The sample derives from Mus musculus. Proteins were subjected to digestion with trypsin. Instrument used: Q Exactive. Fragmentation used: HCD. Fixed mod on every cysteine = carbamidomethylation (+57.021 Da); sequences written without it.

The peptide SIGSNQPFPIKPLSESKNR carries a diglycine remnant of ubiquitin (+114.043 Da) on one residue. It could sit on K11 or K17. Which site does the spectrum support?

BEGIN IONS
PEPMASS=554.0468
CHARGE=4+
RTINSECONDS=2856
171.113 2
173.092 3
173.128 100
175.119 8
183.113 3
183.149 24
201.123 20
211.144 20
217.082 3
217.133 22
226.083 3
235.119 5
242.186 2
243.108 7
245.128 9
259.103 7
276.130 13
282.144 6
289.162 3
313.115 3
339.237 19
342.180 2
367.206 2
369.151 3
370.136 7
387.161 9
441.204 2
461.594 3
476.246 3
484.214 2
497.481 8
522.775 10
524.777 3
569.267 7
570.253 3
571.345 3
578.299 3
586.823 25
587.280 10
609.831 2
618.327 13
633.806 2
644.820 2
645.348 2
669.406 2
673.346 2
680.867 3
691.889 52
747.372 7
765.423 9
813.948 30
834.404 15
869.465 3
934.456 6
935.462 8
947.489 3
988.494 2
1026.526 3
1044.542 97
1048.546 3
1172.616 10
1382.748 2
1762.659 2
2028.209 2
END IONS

The modified site is K17, giving SIGSNQPFPIKPLSESK[+114.0429]NR. The fragment evidence, y4 at 618.327, y6 at 834.404 and y8 at 1044.542, agrees with K17 but not with K11.

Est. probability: 0.99
Matched peaks:
int(IG): 171.113
a2: 173.128
y1: 175.119
b2-H2O: 183.113
int(PI-CO): 183.149
b2: 201.123
int(PI): 211.144
int(SE): 217.082
int(PF-CO): 217.133
int(IK): 242.186
int(NQ): 243.108
int(PF): 245.128
int(GSN): 259.103
y2: 289.162
int(PIK): 339.237
int(PFP): 342.180
int(GSNQ): 387.161
b5-H2O: 441.204
y11+++: 461.594
y8++: 522.775
b6-H2O: 569.267
b6-NH3: 570.253
y9++: 586.823
b6: 587.280
y4: 618.327
y11++: 691.889
y5: 747.372
y12++: 765.423
y13++: 813.948
y6: 834.404
y14-NH3++: 869.465
y7: 947.489
y8-H2O: 1026.526
y8: 1044.542